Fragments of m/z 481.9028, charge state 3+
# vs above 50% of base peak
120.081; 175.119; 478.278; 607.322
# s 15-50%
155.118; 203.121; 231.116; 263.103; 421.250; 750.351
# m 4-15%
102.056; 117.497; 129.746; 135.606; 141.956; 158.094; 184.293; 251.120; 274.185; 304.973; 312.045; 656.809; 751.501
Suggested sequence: VMFDGSSIEGFVR
P(correct): 99%
Cleavages seen: 6 of 12; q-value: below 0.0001; Taxon: Bacillus subtilis; Residues the ladder does not order: V1-M2, F3-I8
Peak labels: 102.056 immonium E; 120.081 immonium F; 158.094 y1-17; 175.119 y1; 203.121 a2; 231.116 b2; 263.103 internal-FD; 274.185 y2; 421.250 y3; 478.278 y4; 607.322 y5

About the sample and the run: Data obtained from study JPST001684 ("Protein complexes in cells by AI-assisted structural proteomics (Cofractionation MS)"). The sample was prepared from Bacillus subtilis subsp. subtilis str. 168. Proteolytic enzyme: trypsin. Instrument of acquisition: Q Exactive.